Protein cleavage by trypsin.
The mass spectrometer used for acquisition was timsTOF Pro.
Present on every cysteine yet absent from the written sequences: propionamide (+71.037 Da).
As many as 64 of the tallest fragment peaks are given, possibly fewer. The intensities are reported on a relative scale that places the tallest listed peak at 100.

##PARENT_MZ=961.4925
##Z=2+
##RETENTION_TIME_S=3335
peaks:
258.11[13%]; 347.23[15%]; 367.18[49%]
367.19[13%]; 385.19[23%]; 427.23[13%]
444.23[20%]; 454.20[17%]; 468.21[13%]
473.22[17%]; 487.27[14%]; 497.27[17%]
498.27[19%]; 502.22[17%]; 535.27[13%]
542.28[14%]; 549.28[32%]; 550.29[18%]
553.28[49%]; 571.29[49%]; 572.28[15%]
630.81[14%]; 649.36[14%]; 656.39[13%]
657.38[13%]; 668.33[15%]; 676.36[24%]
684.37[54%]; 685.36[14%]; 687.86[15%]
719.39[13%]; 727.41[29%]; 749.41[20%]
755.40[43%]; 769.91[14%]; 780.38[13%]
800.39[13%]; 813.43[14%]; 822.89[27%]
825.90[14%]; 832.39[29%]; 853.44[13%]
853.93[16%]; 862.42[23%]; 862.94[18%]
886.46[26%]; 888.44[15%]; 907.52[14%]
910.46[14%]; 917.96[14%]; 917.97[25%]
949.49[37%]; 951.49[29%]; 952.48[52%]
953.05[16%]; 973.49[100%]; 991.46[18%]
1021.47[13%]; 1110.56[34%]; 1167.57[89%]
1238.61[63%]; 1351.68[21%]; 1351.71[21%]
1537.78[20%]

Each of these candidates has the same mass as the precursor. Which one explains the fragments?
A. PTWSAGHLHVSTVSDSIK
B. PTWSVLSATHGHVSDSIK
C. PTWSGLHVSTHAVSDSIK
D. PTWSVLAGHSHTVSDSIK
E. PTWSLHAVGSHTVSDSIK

Answer: D (PTWSVLAGHSHTVSDSIK). Count the b and y ions that match: 6 for A, 10 for B, 6 for C, 17 for D and 9 for E.

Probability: 0.99
Fragment ions:
mz,ion
347.23,y3
549.28,y5
749.41,y7
886.46,y8
973.49,y9
1110.56,y10
1167.57,y11
1238.61,y12
1351.71,y13
676.36,y13++
1537.78,y15
385.19,b3
571.29,b5
684.37,b6
755.40,b7
949.49,b9
888.44,b17++
853.44,y16-H2O++
853.93,y16-NH3++
367.18,b3-H2O
454.20,b4-H2O
553.28,b5-H2O
822.89,b16-H2O++
952.48,precursor-H2O++